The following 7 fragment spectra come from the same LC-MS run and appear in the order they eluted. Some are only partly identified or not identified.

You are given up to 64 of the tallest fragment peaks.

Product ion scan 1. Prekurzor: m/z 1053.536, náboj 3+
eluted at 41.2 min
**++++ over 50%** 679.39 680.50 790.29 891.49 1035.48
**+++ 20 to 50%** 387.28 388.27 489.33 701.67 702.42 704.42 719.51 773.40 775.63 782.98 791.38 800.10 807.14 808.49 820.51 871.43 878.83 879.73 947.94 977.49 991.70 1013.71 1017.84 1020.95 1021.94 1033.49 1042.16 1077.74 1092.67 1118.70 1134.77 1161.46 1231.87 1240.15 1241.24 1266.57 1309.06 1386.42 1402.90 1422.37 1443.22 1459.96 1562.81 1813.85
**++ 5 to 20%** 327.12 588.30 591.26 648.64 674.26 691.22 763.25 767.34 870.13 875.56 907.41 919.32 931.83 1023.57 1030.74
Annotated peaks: {"y3+ +LQK": 388.27, "y4+ +T": 489.33, "y5+ +V": 588.30, "y6+ +M": 719.51, "y7+ +T": 820.51, "y10+ +TGV": 1077.74, "y13+ +HST": 1402.90, "y14+ +C[Carbamidomethyl]": 1562.81, "y16++ +LH": 907.41, "y18++ +IN[Deamidated]": 1020.95, "y20++ +VQ": 1134.77, "y23++ +HPD": 1309.06, "b6+": 679.39, "b8+ +PD": 891.49, "b10+ +VQ": 1118.70, "b15++": 878.83, "b16++ +H": 947.94, "b25++": 1386.42, "b15-H2O++": 870.13, "y22-H2O++ or b11+": 1231.87}
ID: GIKENHPDVQIN[Deamidated]LHC[Carbamidomethyl]HSTTGVTMVTLQK [moderate, 75%]; GIKENHPDVQINLHC[Carbamidomethyl]HSTTGVTMVTLQK isolated at M+1 [very weak, 5%]
Measured neutral mass: 3157.586 Da

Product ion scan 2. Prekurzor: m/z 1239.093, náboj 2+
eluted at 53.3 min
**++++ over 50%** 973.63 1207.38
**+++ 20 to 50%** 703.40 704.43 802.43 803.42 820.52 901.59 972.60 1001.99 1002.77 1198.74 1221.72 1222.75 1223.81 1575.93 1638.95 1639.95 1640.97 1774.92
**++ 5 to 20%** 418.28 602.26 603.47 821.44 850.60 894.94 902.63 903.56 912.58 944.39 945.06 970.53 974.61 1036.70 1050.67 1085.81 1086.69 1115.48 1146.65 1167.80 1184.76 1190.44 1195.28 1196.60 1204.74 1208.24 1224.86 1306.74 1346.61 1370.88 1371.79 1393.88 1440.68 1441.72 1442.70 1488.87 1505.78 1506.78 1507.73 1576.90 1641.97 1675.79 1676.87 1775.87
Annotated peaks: {"y3+ +NER": 418.28, "y5+ +AI": 602.26, "y6+ +T": 703.40, "y7+ +V": 802.43, "y8+ +V": 901.59, "y9+ +A": 972.60, "y10+ +I": 1085.81, "y11+ +H": 1222.75, "y13+ +AM[Oxidation]": 1440.68, "y15+ +PT": 1638.95, "b14+": 1505.78, "b16+ +AV": 1675.79, "b17+ +V": 1774.92, "y11-H2O+": 1204.74, "y6+ M+1": 704.43, "y11+ M+1": 1223.81, "b14+ M+1": 1506.78, "b16+ M+1": 1676.87, "b17+ M+1": 1775.87}
ID: GQ[Deamidated]SSN[Deamidated]DTFPTAM[Oxidation]HIAVVTAINER [moderate, 80%]; GQSSN[Deamidated]DTFPTAM[Oxidation]HIAVVTAIN[Deamidated]ER [very weak, 15%]
Source protein: Fumarate hydratase class II (fumC, U1FE75); Protein positions: 139-161; Measured neutral mass: 2476.171 Da

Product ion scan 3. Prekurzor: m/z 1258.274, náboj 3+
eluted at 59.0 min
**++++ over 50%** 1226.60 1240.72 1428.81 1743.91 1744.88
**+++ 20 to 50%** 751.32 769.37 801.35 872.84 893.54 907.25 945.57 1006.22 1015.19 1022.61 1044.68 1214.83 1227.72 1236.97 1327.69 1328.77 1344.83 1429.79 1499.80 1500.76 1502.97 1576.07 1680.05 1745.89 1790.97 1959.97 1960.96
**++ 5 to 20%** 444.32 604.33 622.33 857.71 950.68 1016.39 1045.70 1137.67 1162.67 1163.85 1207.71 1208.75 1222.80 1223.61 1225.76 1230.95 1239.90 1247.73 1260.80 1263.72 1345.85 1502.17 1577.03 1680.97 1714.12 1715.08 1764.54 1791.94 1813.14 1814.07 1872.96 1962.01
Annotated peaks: {"y4+": 444.32, "y8+": 893.54, "y9+ +E": 1022.61, "y11+ +GM[Oxidation]": 1226.60, "y12+ +T": 1327.69, "y13+ +T": 1428.81, "y14+ +A": 1499.80, "y16+ +PF": 1743.91, "y16++": 872.84, "y17+ +E": 1872.96, "y18+ +S": 1959.97, "y22++": 1214.83, "y27++": 1502.17, "y28++ +F": 1576.07, "b5+": 622.33, "b6+ +F": 769.37, "b10+": 1207.71, "b11+ +H": 1344.83, "b14++ +QQI": 857.71, "b15+ +V": 1813.14, "b15++": 907.25, "b16++ +S": 950.68, "b17++ +E": 1015.19, "b17-H2O++": 1006.22, "b5-H2O+ or b10++": 604.33, "b10+ M+1": 1208.75, "y11+ M+1": 1227.72, "y12+ M+1": 1328.77, "b11+ M+1": 1345.85, "y13+ M+1": 1429.79, "y14+ M+1": 1500.76, "y16+ M+1": 1744.88, "y18+ M+1": 1960.96}
ID: TLDEYFPNKVHQQIVSEPFATTGM[Oxidation]EGNYDVVAR isolated at M+1 [very weak, 35%]; TLDEYFPN[Deamidated]KVHQQIVSEPFATTGM[Oxidation]EGNYDVVAR [very weak, 20%]; TLDEYFPNKVHQQ[Deamidated]IVSEPFATTGM[Oxidation]EGNYDVVAR [very weak, 15%]; TLDEYFPNKVHQ[Deamidated]QIVSEPFATTGM[Oxidation]EGNYDVVAR [very weak, 15%]
Measured neutral mass: 3771.800 Da (M+1 peak)

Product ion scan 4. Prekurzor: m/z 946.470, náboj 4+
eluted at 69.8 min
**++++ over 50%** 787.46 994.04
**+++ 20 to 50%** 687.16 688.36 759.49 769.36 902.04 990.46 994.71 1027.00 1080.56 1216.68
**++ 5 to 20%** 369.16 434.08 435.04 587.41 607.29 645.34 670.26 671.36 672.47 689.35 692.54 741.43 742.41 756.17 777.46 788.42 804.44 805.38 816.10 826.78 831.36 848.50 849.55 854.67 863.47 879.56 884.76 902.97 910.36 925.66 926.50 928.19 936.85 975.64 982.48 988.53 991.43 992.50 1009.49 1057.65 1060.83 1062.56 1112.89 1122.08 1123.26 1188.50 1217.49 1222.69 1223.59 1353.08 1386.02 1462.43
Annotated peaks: {"y6+": 777.46, "y7+ +A": 848.50, "y12++": 692.54, "y15++ +VFK": 879.56, "y18++ +QLN[Deamidated]": 1057.65, "y20++ +NF": 1188.50, "y21++ +G": 1216.68, "y24++ +GSQ": 1353.08, "y24+++": 902.04, "y28+++": 1027.00, "y29+++ +T": 1060.83, "b8+": 804.44, "b13+": 1223.59, "y7-NH3+": 831.36, "b8-NH3+": 787.46, "b10-H2O+": 990.46, "b8-NH3+ M+1": 788.42, "b10-H2O+ M+1": 991.43}
ID: VFGNDATVGFAGSQGNFQLN[Deamidated]VFKPVMAHAC[Carbamidomethyl]LESIR [weak, 45%]; VFGNDATVGFAGSQGNFQ[Deamidated]LNVFKPVMAHAC[Carbamidomethyl]LESIR [very weak, 15%]; VFGN[Deamidated]DATVGFAGSQGNFQLNVFKPVMAHAC[Carbamidomethyl]LESIR [very weak, 15%]; VFGNDATVGFAGSQGN[Deamidated]FQLNVFKPVMAHAC[Carbamidomethyl]LESIR [very weak, 5%]
Measured neutral mass: 3781.851 Da

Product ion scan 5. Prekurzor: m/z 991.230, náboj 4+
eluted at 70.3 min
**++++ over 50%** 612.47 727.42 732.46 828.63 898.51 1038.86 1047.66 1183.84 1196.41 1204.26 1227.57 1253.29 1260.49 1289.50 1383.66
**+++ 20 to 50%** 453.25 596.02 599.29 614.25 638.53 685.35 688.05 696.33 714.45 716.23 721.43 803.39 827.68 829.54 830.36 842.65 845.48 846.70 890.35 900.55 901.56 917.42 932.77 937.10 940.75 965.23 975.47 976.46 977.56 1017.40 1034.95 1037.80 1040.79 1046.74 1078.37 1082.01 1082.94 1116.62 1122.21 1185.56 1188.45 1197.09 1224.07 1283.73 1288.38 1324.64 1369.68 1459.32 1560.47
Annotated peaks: {"y5+": 612.47, "y6+ +N[Deamidated]": 727.42, "y7+ +T": 828.63, "y8+ +F": 975.47, "y9+ +A": 1046.74, "y18++": 965.23, "y19++ +F": 1038.86, "y20++ +S": 1082.01, "y22++ +NN": 1196.41, "y24++ +AL": 1288.38, "b7+": 732.46, "b8+ +L": 845.48, "b18++": 900.55, "b20++ +SF": 1017.40, "b7-H2O+": 714.45, "b14-H2O+": 1369.68, "y7+ M+1": 829.54, "y8+ M+1": 976.46}
ID: IATETTDLADGDLAALNNSFGFGGHNVTLAFTN[Deamidated]QHATR [weak, 60%]; IATETTDLADGDLAALNNSFGFGGHNVTLAFTNQ[Deamidated]HATR [very weak, 25%]
Source protein: 3-oxoacyl-ACP synthase (L860_07715, A0A9X5LSS4); Protein positions: 387-424; Measured neutral mass: 3960.891 Da

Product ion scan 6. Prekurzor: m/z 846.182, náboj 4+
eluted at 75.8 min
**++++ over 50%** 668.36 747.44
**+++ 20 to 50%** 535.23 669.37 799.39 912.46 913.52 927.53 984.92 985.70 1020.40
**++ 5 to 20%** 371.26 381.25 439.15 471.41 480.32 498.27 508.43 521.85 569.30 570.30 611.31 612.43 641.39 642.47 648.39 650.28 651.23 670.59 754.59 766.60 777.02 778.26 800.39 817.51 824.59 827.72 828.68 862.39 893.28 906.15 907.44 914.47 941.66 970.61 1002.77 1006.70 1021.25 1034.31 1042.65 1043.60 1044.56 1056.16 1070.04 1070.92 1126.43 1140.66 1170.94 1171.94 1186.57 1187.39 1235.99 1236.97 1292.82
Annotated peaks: {"y3+ +EYK": 439.15, "y5+ +N[Deamidated]G": 611.31, "y6+ +G": 668.36, "y7+ +M": 799.39, "y8+ +L": 912.46, "y22++": 1170.94, "b5+": 535.23, "b9+": 941.66, "b9++": 471.41, "b10+ +T": 1042.65, "b10++": 521.85, "b15++": 778.26, "b16++ +V": 827.72, "b19++ +GTQ": 970.61, "b23++": 1186.57, "b24++ +V": 1235.99, "y6-H2O+": 650.28, "y6-NH3+": 651.23, "y6+ M+1": 669.37, "y7+ M+1": 800.39, "y8+ M+1": 913.52, "b10+ M+1": 1043.60}
ID: KDAGYPPLVTPSSQIVGTQAVFNVLMGN[Deamidated]GEYK [strong, 85%]
Molecular formula: C152H237N37O48S; Monoisotopic mass: 3380.6962 Da; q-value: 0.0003; Source protein: Oxaloacetate decarboxylase (H641_04583, U1FCV3); Protein positions: 331-362; Measured neutral mass: 3380.699 Da

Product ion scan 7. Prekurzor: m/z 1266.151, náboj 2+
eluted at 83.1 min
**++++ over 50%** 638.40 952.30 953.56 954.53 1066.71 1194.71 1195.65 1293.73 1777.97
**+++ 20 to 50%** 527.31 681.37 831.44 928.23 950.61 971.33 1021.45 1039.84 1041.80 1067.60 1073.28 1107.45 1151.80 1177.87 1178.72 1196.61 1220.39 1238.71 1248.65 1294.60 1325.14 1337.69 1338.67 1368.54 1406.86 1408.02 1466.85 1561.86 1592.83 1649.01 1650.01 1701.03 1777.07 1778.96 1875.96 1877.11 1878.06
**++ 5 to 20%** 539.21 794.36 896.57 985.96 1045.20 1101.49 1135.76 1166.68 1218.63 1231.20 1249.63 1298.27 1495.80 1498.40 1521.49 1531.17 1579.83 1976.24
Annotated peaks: {"y8+": 896.57, "y9+ +G": 953.56, "y10+ +I": 1066.71, "y11+ +Q": 1194.71, "y12+ +V": 1293.73, "y13+ +L": 1406.86, "y16+ +GNA": 1649.01, "y18+ +GA": 1777.07, "y19+ +V": 1875.96, "y22++ +GLV": 1073.28, "b14+": 1238.71, "b15+ +V": 1337.69, "b6-H2O+": 539.21, "b7-H2O+": 638.40, "b9-H2O+": 794.36, "b17-NH3+": 1561.86, "y10+ M+1": 1067.60, "y11+ M+1": 1195.65, "y12+ M+1": 1294.60, "b15+ M+1": 1338.67, "y13+ M+1": 1408.02, "y16+ M+1": 1650.01, "y19+ M+1": 1877.11}
ID: EAAN[Deamidated]GLVVGAGNALVQIGSETDFVAK [weak, 55%]; EAANGLVVGAGN[Deamidated]ALVQIGSETDFVAK [very weak, 30%]
Source protein: Elongation factor Ts (tsf, U1F3E8); Protein positions: 55-80; Measured neutral mass: 2530.287 Da

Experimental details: Species of origin: Cutibacterium granulosum DSM 20700. The digesting enzyme was trypsin. Acquisition: CID on Orbitrap Fusion Lumos. Fragments were measured at unit resolution, so match them within 0.5 m/z.